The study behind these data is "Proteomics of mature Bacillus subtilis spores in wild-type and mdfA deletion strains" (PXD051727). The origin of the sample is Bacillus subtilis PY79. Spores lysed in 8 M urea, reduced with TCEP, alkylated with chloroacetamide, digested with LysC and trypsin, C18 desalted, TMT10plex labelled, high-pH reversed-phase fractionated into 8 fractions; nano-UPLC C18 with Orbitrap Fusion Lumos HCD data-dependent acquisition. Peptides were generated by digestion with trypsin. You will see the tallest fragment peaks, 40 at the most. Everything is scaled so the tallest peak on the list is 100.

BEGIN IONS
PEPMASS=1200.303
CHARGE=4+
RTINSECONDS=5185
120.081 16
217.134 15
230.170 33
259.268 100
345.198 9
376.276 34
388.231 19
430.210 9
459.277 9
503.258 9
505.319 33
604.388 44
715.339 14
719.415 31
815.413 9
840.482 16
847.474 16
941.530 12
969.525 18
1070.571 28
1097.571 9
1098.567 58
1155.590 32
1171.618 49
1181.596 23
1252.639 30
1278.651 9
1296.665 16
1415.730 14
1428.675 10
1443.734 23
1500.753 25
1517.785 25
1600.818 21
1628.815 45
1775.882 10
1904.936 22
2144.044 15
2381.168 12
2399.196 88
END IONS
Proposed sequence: (tmt)-DRPIEEETPFGQFEFDDDEEIRAPYDSEDSYQDVEK(tmt)
Reliability: 99%
Molecular formula: C204[13C]8H307N47[15N]2O78 | Calculated monoisotopic mass: 4797.1772 Da | Share of listed intensity explained: 58% | Cleavages seen: 18 of 35 | Species: Bacillus subtilis | Observed mass: 4797.183 Da | Stretches of unproven order: R2-E5, T8-P9, F15-E20, I21-D26, S27-D29, S30-Y31
Labelled peaks:
m/z 1098.567: b7
m/z 1628.815: b12
m/z 604.388: y3
m/z 376.276: y1
m/z 230.170: tag ion
m/z 505.319: y2
m/z 719.415: y4
m/z 1070.571: a7
m/z 1500.753: b11
m/z 1443.734: b10
m/z 1181.596: b8-H2O
m/z 1904.936: b14
m/z 1600.818: a12
m/z 969.525: b6
m/z 1296.665: b9
m/z 840.482: b5
m/z 120.081: immonium F
m/z 847.474: y5
m/z 2144.044: y16
m/z 941.530: a6
m/z 1775.882: b13
m/z 1428.675: y10
m/z 1097.571: y7
m/z 430.210: int(PFGQ)
m/z 345.198: b1
m/z 1278.651: b9-H2O